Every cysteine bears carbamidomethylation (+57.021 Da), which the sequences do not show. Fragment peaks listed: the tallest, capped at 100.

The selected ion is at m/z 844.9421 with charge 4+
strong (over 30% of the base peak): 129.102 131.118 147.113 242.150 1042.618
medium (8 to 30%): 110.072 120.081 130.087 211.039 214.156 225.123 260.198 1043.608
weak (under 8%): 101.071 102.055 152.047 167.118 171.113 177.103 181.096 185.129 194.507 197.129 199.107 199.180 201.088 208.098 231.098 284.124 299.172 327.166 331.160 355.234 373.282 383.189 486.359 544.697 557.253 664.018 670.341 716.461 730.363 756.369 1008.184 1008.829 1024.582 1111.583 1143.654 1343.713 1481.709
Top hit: LQLGFSHDVIHEM(ox)PEGVKAETPTQTEIIIK
Match confidence: fairly high, 90%
Formula: C150H242N38O48S; Calculated monoisotopic mass: 3375.7384 Da; Error: +0.3 ppm; Explained intensity: 70%; Bonds covered: 9 of 29; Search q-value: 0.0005; Observed mass: 3375.739 Da; Residues whose order the peaks leave open: L1-Q2, G4-E20, P22-Q24, T25-E26
Matched peaks: Q immonium at 101.071; E immonium at 102.055; H immonium at 110.072; F immonium at 120.081; y1-H2O at 129.102; y1-NH3 at 130.087; y1 at 147.113; LG internal at 171.113; TP-H2O internal at 181.096; TP internal at 199.107; AE internal at 201.088; a2 at 214.156; b2-NH3 at 225.123; ET internal at 231.098; b2 at 242.150; y2 at 260.198; PEG internal at 284.124; QLG internal at 299.172; PTQ internal at 327.166; TQT internal at 331.160; b3 at 355.234; y3 at 373.282; y4 at 486.359; PTQTEI internal at 670.341; y6 at 716.461; y27+++ at 1008.184; y9 at 1042.618; y10 at 1143.654

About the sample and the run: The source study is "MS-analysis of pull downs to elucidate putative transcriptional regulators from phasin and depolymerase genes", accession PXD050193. The specimen is from Cupriavidus necator H16. Conditions of this sample: strain: Re2058/pCB113 (derived from H16); material: promoter pull-down eluate from crude protein extract; medium: mineral salts medium with canola oil and urea; treatment: promoter DNA pull-down. Protein cleavage by trypsin. The measurements were made on Q Exactive HF. Where isotope peaks gave a fragment's charge, it was converted to its singly charged m/z.